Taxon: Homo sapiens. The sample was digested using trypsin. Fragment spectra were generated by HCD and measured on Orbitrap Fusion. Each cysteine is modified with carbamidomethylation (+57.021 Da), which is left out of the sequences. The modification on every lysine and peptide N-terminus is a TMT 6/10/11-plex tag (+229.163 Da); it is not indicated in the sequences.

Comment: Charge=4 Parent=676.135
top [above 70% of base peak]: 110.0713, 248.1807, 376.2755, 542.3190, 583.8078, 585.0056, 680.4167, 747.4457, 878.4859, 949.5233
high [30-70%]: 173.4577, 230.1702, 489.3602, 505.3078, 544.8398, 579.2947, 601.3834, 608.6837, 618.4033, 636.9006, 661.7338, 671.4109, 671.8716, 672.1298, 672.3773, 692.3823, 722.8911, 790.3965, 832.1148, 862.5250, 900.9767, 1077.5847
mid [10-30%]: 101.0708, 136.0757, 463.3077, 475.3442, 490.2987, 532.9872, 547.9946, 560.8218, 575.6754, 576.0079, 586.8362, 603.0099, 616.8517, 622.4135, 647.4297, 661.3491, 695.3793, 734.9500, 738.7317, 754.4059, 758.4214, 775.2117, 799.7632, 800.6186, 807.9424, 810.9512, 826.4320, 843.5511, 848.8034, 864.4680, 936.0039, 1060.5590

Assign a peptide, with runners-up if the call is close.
{"SKLETAIASHQQAMEELK": "high, 99%"}

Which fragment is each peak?
101.07 (imm Q) | 110.07 (imm H) | 230.17 (whole tag) | 376.28 (y1) | 489.36 (y2) | 542.32 (b11³⁺) | 544.84 (b6²⁺) | 585.01 (b12³⁺) | 601.38 (b7²⁺) | 608.68 (b13³⁺) | 618.40 (y3) | 636.90 (b8²⁺) | 671.41 (b9-H2O²⁺) | 671.87 (parent-NH3⁴⁺) | 680.42 (b9²⁺) | 695.38 (b15³⁺) | 747.45 (y4) | 878.49 (y5) | 949.52 (y6) | 1060.56 (y7-NH3) | 1077.58 (y7)

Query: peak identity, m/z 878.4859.
mz=878.4859; ion=y5; description=the last 5 residues (MEELK), charge 1+

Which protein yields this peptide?
CAP-Gly domain-containing linker protein 1 (CLIP1, P30622), residues 625 to 642.